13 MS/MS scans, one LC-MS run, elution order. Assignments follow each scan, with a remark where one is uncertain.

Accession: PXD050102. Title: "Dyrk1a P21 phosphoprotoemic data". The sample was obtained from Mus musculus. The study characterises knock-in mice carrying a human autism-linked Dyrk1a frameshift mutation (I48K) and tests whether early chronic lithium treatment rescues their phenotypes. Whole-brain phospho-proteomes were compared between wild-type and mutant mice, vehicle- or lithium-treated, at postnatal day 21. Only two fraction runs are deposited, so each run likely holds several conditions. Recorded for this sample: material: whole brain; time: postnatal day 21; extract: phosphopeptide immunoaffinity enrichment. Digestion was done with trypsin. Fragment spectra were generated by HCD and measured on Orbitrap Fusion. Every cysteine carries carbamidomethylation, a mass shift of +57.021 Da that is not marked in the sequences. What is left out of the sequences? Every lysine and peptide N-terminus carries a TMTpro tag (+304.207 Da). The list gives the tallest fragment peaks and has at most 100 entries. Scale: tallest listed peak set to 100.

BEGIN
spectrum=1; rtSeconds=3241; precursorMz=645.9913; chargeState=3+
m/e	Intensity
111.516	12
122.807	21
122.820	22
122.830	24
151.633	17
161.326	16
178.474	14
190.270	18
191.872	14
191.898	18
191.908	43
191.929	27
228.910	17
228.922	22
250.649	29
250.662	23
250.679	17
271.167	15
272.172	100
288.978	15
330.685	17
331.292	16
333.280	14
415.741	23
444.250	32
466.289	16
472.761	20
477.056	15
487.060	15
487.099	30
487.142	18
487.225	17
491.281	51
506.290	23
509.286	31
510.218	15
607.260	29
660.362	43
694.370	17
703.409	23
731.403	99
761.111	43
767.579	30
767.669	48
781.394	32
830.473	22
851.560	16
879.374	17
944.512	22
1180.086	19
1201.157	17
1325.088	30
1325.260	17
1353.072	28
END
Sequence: NSPGAVGGLSNAPGT(ph)PR
Assignment confidence: 99%
Other contenders: none
What each peak is: {"272.172": "y2", "607.260": "y5", "879.374": "y8", "506.290": "b2", "660.362": "b4", "731.403": "b5", "830.473": "b6", "944.512": "b8", "509.286": "y5-H3PO4", "694.370": "y7-H3PO4", "781.394": "y8-H3PO4", "703.409": "a5"}

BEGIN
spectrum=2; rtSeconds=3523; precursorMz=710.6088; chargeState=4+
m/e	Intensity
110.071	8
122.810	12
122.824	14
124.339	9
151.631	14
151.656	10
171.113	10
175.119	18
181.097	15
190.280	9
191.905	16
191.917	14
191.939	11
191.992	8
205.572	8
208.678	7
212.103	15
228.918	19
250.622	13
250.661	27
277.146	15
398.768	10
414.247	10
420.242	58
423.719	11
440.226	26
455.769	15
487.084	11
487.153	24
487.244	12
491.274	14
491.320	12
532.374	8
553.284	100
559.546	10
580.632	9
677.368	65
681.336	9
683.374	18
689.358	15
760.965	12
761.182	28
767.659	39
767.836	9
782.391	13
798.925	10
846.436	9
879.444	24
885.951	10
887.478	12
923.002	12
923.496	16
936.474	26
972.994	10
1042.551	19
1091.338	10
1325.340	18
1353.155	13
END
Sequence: DPNQSLT(ph)PTHVTLTAPTQPSGHR
Assignment confidence: 75%
Other contenders: DPNQSLTPT(ph)HVTLTAPTQPSGHR (10%)
What each peak is (best match): {"175.119": "y1", "553.284": "y5", "277.146": "y5(2+)", "782.391": "y7", "879.444": "y8", "440.226": "y8(2+)", "420.242": "b1", "846.436": "b5", "1042.551": "b7-H3PO4", "689.358": "b10-H3PO4(2+)", "936.474": "b14-H2O(2+)", "110.071": "imm(H)"}

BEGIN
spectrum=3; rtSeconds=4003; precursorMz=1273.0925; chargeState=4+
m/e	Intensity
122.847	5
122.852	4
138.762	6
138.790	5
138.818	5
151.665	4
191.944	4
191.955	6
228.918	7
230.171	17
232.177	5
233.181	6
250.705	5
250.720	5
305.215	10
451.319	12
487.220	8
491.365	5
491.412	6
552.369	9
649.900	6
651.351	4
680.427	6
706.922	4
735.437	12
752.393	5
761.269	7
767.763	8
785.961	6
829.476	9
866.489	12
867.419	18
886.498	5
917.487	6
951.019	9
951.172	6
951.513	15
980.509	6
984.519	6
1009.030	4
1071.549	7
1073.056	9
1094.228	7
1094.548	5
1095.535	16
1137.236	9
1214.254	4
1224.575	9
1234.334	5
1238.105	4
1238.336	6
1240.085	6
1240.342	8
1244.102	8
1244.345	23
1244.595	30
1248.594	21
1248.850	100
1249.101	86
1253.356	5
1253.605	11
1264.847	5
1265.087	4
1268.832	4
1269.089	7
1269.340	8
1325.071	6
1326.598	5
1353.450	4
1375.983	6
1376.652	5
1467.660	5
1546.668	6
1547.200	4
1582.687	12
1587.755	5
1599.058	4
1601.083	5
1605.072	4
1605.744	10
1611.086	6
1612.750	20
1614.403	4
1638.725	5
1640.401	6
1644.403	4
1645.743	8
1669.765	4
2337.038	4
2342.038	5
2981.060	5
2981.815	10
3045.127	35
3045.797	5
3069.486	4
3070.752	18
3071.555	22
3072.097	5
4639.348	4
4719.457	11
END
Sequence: GGTMTDLDEQDDES(ph)METTGKDEDENSTGNKGEQTK
Assignment confidence: 55%
Other contenders: GGTMTDLDEQDDESMET(ph)TGKDEDENSTGNKGEQTK (25%); GGTMTDLDEQDDESMETT(ph)GKDEDENSTGNKGEQTK (20%)
What each peak is (best match): {"451.319": "y1", "552.369": "y2", "680.427": "y3", "866.489": "y5", "649.900": "y6(2+)", "706.922": "y7(2+)", "735.437": "y8(2+)", "785.961": "y9(2+)", "829.476": "y10(2+)", "886.498": "y11(2+)", "951.019": "y12(2+)", "1073.056": "y14(2+)", "984.519": "y19(3+)", "651.351": "b4", "752.393": "b5", "867.419": "b6", "980.509": "b7", "1095.535": "b8", "1224.575": "b9", "1467.660": "b11", "1582.687": "b12", "1248.594": "parent-H3PO4(4+)", "1268.832": "parent-NH3(4+)", "305.215": "cleaved tag", "951.513": "y12(2+)+i", "1248.850": "parent-H3PO4(4+)+i", "1249.101": "parent-H3PO4(4+)+2i", "1269.089": "parent-NH3(4+)+i", "1269.340": "parent-NH3(4+)+2i"}

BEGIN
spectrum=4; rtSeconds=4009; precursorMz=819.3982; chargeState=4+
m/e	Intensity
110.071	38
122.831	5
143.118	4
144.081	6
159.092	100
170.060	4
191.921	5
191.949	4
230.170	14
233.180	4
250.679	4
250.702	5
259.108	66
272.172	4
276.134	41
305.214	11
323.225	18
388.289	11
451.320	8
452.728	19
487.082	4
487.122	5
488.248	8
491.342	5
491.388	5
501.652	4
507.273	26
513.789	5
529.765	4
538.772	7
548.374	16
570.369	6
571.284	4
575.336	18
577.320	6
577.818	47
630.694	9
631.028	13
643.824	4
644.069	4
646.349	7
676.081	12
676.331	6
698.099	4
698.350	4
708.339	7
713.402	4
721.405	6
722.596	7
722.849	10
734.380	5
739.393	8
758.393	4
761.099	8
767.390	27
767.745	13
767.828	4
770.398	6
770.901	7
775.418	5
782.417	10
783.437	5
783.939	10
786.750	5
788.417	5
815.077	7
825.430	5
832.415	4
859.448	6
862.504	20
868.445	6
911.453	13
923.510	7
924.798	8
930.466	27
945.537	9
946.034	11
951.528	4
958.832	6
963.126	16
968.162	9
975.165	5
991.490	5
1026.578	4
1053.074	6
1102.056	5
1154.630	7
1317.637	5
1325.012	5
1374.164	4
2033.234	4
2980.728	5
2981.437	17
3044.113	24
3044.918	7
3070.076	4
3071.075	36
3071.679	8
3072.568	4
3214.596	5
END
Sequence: SDPYHATTGPLS(ph)PSKDCGS(ph)PK
Assignment confidence: 45%
Other contenders: SDPYHATTGPLS(ph)PS(ph)KDCGSPK (20%); SDPYHAT(ph)TGPLSPSKDCGS(ph)PK (10%); SDPYHATT(ph)GPLSPSKDCGS(ph)PK (5%)
What each peak is (best match): {"451.320": "y1", "548.374": "y2", "832.415": "y9(2+)", "507.273": "b2", "767.390": "b4", "452.728": "b5(2+)", "488.248": "b6(2+)", "538.772": "b7(2+)", "698.350": "y3-NH3", "783.437": "y9-H3PO4(2+)", "529.765": "b7-H2O(2+)", "739.393": "a4", "110.071": "imm(H)", "305.214": "cleaved tag"}

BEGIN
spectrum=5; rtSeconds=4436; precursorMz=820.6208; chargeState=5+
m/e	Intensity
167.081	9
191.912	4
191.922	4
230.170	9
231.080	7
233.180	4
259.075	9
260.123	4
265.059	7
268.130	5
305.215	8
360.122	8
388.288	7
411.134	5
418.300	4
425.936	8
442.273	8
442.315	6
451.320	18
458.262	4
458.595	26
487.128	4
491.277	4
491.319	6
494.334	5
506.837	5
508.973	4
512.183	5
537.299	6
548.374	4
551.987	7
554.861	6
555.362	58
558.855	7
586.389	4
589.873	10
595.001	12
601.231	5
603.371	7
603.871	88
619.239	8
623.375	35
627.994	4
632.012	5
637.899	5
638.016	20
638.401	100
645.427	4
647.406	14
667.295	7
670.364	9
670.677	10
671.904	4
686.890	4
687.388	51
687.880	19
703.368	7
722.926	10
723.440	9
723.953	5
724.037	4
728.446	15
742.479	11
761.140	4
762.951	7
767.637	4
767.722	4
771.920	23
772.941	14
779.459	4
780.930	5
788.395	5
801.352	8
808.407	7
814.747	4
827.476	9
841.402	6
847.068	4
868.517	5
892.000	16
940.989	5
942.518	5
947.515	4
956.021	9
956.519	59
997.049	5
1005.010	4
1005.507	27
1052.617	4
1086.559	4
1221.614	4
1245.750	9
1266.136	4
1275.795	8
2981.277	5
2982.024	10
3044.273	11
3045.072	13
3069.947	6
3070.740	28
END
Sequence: HIKEEPLS(ph)EEEPCTSTAVPS(ph)PEKK
Assignment confidence: 98%
Other contenders: none
What each peak is: {"451.320": "y1", "442.315": "y2(2+)", "506.837": "y3(2+)", "687.388": "y6(2+)", "458.595": "y6(3+)", "442.273": "b1", "555.362": "b2", "494.334": "b3(2+)", "558.855": "b4(2+)", "1245.750": "b5", "623.375": "b5(2+)", "671.904": "b6(2+)", "728.446": "b7(2+)", "940.989": "b10(2+)", "1005.507": "b11(2+)", "670.677": "b11(3+)", "589.873": "y5-H3PO4(2+)", "1275.795": "y6-H3PO4", "638.401": "y6-H3PO4(2+)", "762.951": "b8-H3PO4(2+)", "827.476": "b9-H3PO4(2+)", "892.000": "b10-H3PO4(2+)", "956.519": "b11-H3PO4(2+)", "260.123": "STA internal", "265.059": "PS(ph) internal", "305.215": "cleaved tag"}

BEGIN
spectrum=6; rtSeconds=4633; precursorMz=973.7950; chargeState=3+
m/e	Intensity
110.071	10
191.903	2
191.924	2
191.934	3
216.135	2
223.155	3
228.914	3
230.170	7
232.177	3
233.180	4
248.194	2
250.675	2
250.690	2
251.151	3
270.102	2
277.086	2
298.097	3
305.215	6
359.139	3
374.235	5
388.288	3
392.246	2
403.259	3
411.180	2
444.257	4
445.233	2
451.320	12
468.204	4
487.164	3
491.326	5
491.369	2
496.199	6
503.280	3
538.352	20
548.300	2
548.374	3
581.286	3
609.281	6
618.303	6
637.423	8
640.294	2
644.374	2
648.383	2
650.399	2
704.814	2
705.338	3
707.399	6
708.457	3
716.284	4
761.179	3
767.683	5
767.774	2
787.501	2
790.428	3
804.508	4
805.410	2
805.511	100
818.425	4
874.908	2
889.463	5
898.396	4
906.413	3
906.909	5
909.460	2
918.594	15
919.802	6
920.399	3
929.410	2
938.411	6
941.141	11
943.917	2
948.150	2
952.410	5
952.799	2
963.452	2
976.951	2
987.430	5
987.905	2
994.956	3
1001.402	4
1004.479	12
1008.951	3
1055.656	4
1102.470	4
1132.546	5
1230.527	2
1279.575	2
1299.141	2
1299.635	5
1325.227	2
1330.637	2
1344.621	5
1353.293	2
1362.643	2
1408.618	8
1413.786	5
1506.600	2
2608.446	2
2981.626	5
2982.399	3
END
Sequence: S(ph)EDSLADQM(ox)EPTCHLPAVSK
Assignment confidence: 99%
Other contenders: none
What each peak is: {"451.320": "y1", "538.352": "y2", "637.423": "y3", "708.457": "y4", "805.511": "y5", "403.259": "y5(2+)", "918.594": "y6", "1055.656": "y7", "1413.786": "y10", "707.399": "y10(2+)", "909.460": "y13(2+)", "716.284": "b3", "987.430": "b6", "1102.470": "b7", "1230.527": "b8", "1506.600": "b10", "1001.402": "b14(2+)", "787.501": "y5-H2O", "503.280": "b2-H3PO4", "618.303": "b3-H3PO4", "705.338": "b4-H3PO4", "818.425": "b5-H3PO4", "898.396": "b5-H2O", "889.463": "b6-H3PO4", "1004.479": "b7-H3PO4", "1132.546": "b8-H3PO4", "1279.575": "b9-H3PO4", "1408.618": "b10-H3PO4", "952.410": "b14-H3PO4(2+)", "1008.951": "b15-H3PO4(2+)", "941.141": "parent-H3PO4(3+)", "223.155": "HL-CO internal", "251.151": "HL internal", "270.102": "CH-CO internal", "277.086": "M(ox)E internal", "298.097": "CH internal", "359.139": "PTC internal", "411.180": "CHL internal", "496.199": "PTCH internal", "609.281": "PTCHL internal", "110.071": "imm(H)", "305.215": "cleaved tag"}

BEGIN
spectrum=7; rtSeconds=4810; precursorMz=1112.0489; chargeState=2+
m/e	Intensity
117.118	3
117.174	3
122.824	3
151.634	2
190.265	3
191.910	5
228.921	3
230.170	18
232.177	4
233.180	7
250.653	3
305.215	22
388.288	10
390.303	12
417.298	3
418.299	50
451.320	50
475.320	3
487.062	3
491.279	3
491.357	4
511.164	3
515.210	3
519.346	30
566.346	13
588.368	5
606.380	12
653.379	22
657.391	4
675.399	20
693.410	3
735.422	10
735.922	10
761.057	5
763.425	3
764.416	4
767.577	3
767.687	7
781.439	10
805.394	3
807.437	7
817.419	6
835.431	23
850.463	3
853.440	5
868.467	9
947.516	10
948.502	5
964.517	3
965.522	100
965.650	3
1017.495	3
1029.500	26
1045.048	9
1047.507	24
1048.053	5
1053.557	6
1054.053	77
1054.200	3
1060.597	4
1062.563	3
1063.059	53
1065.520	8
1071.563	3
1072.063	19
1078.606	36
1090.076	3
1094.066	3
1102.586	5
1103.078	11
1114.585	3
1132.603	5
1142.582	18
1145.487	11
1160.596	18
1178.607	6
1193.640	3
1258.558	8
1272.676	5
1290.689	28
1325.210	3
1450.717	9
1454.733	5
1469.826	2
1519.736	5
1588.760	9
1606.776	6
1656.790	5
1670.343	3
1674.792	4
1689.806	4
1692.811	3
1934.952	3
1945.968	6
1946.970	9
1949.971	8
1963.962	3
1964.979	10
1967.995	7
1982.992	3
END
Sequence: LTSS(ph)CPDLPSQSDK
Assignment confidence: 99%
Other contenders: none
What each peak is: {"451.320": "y1", "566.346": "y2", "653.379": "y3", "781.439": "y4", "868.467": "y5", "965.522": "y6", "1078.606": "y7", "1193.640": "y8", "1290.689": "y9", "1450.717": "y10", "418.299": "b1", "519.346": "b2", "606.380": "b3", "1145.487": "b7", "763.425": "y4-H2O", "764.416": "y4-NH3", "850.463": "y5-H2O", "947.516": "y6-H2O", "948.502": "y6-NH3", "1060.597": "y7-H2O", "1272.676": "y9-H2O", "1519.736": "y11-H3PO4", "1606.776": "y12-H3PO4", "588.368": "b3-H2O", "675.399": "b4-H3PO4", "835.431": "b5-H3PO4", "1047.507": "b7-H3PO4", "1160.596": "b8-H3PO4", "1674.792": "b13-H3PO4", "390.303": "a1", "1063.059": "parent-H3PO4(2+)", "515.210": "PSQSD internal", "305.215": "cleaved tag"}

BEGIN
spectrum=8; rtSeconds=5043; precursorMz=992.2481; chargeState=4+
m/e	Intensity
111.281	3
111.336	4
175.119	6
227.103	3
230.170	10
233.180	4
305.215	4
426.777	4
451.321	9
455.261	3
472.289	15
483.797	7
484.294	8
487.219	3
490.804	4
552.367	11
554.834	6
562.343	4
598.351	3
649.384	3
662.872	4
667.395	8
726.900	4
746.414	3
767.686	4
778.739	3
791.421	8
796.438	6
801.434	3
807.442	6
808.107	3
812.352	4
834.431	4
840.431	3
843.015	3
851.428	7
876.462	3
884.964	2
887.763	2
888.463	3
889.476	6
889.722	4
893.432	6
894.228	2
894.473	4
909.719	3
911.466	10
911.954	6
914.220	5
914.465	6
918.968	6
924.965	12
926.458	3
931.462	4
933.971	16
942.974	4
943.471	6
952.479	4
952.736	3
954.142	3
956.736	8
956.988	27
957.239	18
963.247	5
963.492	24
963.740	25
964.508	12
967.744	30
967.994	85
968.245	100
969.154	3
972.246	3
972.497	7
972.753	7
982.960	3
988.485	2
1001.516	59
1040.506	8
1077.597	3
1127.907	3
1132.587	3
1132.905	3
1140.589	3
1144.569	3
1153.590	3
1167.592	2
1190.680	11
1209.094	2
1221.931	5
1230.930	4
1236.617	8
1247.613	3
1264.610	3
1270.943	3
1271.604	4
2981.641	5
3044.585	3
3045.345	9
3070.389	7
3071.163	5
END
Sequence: NKEQSEQETS(ph)DPERGQEDLILSYEPVTR
Assignment confidence: 55%
Other contenders: NKEQSEQET(ph)SDPERGQEDLILSYEPVTR (35%)
What each peak is (best match): {"175.119": "y1", "472.289": "y4", "851.428": "y7", "964.508": "y8", "1077.597": "y9", "1190.680": "y10", "888.463": "y15(2+)", "1001.516": "y17(2+)", "490.804": "b3(2+)", "554.834": "b4(2+)", "598.351": "b5(2+)", "662.872": "b6(2+)", "726.900": "b7(2+)", "791.421": "b8(2+)", "982.960": "b11(2+)", "1230.930": "b26(3+)", "1264.610": "b27(3+)", "455.261": "y4-NH3", "876.462": "b10-H3PO4(2+)", "933.971": "b11-H3PO4(2+)", "1153.590": "b15-H3PO4(2+)", "967.744": "parent-H3PO4(4+)", "305.215": "cleaved tag", "967.994": "parent-H3PO4(4+)+i", "968.245": "parent-H3PO4(4+)+2i"}

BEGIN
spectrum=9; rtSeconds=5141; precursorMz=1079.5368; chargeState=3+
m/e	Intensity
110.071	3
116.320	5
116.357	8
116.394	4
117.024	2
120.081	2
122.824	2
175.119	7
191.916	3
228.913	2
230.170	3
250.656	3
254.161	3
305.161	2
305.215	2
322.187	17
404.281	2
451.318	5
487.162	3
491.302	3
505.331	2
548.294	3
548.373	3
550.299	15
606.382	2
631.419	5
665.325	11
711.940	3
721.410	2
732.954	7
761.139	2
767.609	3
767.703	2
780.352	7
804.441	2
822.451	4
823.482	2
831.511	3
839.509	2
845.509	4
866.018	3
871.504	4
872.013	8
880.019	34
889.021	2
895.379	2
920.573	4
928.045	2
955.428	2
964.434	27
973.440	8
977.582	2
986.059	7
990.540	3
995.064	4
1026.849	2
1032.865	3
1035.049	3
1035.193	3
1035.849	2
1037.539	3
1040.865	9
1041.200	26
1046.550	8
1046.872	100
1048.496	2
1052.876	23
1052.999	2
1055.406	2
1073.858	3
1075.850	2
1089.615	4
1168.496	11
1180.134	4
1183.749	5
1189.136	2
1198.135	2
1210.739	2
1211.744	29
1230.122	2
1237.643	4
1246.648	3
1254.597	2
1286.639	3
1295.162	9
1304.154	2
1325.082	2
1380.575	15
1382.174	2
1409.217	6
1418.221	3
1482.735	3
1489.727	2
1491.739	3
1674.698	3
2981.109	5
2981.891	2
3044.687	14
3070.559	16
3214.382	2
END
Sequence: VARPQILEPRPQS(ph)PDLCDDDVEFR
Assignment confidence: 99%
Other contenders: none
What each peak is: {"175.119": "y1", "322.187": "y2", "550.299": "y4", "665.325": "y5", "780.352": "y6", "895.379": "y7", "1055.406": "y8", "1168.496": "y9", "1380.575": "y11", "404.281": "b1", "631.419": "b3", "1211.744": "b8", "606.382": "b8(2+)", "732.954": "b10(2+)", "845.509": "b12(2+)", "1035.049": "b15(2+)", "1286.639": "b19(2+)", "305.161": "y2-NH3", "1674.698": "y14-H3PO4", "964.434": "y16-H3PO4(2+)", "1254.597": "y21-H3PO4(2+)", "839.509": "b5-NH3", "880.019": "b13-H3PO4(2+)", "986.059": "b15-H3PO4(2+)", "1180.134": "b18-H3PO4(2+)", "1237.643": "b19-H3PO4(2+)", "1295.162": "b20-H3PO4(2+)", "1409.217": "b22-H3PO4(2+)", "1482.735": "b23-H3PO4(2+)", "1183.749": "a8", "1046.872": "parent-H3PO4(3+)", "1073.858": "parent-NH3(3+)", "254.161": "RP internal", "120.081": "imm(F)", "305.215": "cleaved tag"}

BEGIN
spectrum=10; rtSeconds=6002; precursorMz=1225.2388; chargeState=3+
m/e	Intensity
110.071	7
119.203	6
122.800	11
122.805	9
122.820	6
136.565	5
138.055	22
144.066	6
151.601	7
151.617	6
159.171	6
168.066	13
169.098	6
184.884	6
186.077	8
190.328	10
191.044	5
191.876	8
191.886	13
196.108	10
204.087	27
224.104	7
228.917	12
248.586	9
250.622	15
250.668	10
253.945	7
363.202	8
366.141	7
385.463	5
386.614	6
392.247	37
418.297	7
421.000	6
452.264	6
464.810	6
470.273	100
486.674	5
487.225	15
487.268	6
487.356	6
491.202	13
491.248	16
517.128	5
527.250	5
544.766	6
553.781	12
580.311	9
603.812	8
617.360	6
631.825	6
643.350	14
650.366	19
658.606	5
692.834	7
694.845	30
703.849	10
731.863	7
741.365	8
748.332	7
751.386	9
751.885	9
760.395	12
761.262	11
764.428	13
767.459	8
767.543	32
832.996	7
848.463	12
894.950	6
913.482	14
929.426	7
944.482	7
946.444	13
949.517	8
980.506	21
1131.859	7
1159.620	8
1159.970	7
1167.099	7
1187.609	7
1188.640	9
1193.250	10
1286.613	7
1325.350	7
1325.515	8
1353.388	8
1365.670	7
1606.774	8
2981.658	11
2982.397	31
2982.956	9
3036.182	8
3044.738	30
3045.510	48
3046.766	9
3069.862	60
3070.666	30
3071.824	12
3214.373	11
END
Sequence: SPGAFDM(ox)SGVGGSLAESVGS(ph)PPPAATPTPT(ph)PPTR
Assignment confidence: 60%
Other contenders: SPGAFDM(ox)S(ph)GVGGSLAESVGSPPPAATPTPT(ph)PPTR (15%); SPGAFDM(ox)SGVGGS(ph)LAESVGSPPPAATPTPT(ph)PPTR (5%)
What each peak is (best match): {"470.273": "y4", "946.444": "y8", "1286.613": "y12", "392.247": "b1", "617.360": "b4", "764.428": "b5", "452.264": "y4-H2O", "650.366": "y6-H3PO4", "848.463": "y8-H3PO4", "949.517": "y9-H3PO4", "1188.640": "y12-H3PO4", "643.350": "y13-H3PO4(2+)", "731.863": "y14-H2O(2+)", "1606.774": "y16-H3PO4", "363.202": "PPPA internal"}

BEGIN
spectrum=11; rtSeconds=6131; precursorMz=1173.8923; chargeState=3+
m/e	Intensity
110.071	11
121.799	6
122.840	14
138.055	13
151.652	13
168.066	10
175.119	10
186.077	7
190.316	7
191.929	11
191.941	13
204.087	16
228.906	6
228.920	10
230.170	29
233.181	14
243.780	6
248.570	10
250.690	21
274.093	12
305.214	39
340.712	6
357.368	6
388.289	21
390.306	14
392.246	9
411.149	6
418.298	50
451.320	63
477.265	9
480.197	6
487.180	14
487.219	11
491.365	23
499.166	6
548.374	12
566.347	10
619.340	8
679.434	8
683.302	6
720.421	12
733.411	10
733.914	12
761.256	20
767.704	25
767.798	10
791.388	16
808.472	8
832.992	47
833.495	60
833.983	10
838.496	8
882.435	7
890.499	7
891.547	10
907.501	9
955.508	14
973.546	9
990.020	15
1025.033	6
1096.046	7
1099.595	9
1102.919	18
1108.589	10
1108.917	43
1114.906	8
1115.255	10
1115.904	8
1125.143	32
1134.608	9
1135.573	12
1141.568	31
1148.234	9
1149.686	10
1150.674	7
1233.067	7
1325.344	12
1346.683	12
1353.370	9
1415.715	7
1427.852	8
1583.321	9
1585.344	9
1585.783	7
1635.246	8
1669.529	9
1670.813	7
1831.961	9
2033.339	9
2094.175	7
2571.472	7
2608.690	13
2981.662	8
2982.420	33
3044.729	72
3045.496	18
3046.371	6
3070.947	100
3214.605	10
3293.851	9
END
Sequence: GDAAGDKLELSEDS(ph)PNS(ph)EQELDK
Assignment confidence: 90%
Other contenders: none
What each peak is: {"451.320": "y1", "566.347": "y2", "679.434": "y3", "808.472": "y4", "477.265": "b2", "619.340": "b4", "791.388": "b6", "733.411": "b9(2+)", "955.508": "b13(2+)", "1134.608": "y7-H3PO4", "990.020": "b14-H3PO4(2+)", "305.214": "cleaved tag", "733.914": "b9(2+)+i"}

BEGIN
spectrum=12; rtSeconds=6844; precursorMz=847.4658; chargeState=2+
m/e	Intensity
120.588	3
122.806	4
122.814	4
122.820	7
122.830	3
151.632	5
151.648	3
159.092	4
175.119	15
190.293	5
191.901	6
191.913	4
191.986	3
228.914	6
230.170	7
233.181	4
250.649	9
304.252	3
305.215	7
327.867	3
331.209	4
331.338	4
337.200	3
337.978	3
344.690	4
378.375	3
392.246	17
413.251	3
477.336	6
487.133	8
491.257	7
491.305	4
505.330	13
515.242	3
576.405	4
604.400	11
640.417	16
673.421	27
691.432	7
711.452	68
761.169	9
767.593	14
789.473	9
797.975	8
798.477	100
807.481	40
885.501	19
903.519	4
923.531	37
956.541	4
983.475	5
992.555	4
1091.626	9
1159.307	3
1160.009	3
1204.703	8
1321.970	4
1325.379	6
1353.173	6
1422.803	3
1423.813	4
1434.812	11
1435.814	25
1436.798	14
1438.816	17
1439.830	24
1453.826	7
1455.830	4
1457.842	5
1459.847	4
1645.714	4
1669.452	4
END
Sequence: SLVS(ph)PDAPLVGVR
Assignment confidence: 99%
Other contenders: none
What each peak is: {"175.119": "y1", "331.209": "y3", "640.417": "y6", "711.452": "y7", "923.531": "y9", "392.246": "b1", "505.330": "b2", "604.400": "b3", "983.475": "b6", "413.251": "y4-NH3", "992.555": "y10-H3PO4", "1091.626": "y11-H3PO4", "1204.703": "y12-H3PO4", "673.421": "b4-H3PO4", "885.501": "b6-H3PO4", "956.541": "b7-H3PO4", "477.336": "a2", "576.405": "a3", "798.477": "parent-H3PO4(2+)", "305.215": "cleaved tag"}

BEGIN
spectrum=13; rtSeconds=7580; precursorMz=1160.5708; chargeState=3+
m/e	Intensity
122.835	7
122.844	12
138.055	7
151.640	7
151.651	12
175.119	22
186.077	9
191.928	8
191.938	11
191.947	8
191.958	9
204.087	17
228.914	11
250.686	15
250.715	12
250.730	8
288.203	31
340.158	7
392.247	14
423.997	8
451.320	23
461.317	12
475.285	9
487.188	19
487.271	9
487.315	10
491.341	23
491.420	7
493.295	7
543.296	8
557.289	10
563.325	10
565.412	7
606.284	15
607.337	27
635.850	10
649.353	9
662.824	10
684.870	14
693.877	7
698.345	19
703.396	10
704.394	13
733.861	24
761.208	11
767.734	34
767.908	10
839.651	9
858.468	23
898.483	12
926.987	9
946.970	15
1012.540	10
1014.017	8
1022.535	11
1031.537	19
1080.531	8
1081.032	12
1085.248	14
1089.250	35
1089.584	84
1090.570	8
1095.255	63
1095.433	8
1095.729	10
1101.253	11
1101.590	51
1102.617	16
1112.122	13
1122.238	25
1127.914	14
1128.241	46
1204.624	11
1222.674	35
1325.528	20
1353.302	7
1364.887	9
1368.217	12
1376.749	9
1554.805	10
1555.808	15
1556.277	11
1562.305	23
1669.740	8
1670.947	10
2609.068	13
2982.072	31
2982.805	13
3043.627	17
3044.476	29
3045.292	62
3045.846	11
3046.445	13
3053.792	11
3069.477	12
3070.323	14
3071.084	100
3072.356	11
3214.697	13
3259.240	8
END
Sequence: STGGPPGPGPLPGPQGLSSS(ph)SGS(ph)RELLGAELR
Assignment confidence: 15%
Other contenders: STGGPPGPGPLPGPQGLS(ph)SSSGS(ph)RELLGAELR (15%); STGGPPGPGPLPGPQGLSSSS(ph)GS(ph)RELLGAELR (15%); STGGPPGPGPLPGPQGLSS(ph)SSGS(ph)RELLGAELR (15%)
What each peak is (best match): {"175.119": "y1", "288.203": "y2", "392.247": "b1", "493.295": "b2", "607.337": "b4", "704.394": "b5", "858.468": "b7", "1012.540": "b9", "1222.674": "b11", "1376.749": "b13", "563.325": "y10-H3PO4(2+)", "1080.531": "y21-H3PO4(2+)", "475.285": "b2-H2O", "3046.445": "b29-NH3", "1127.914": "parent-H3PO4(3+)", "1081.032": "y21-H3PO4(2+)+i", "1128.241": "parent-H3PO4(3+)+i"}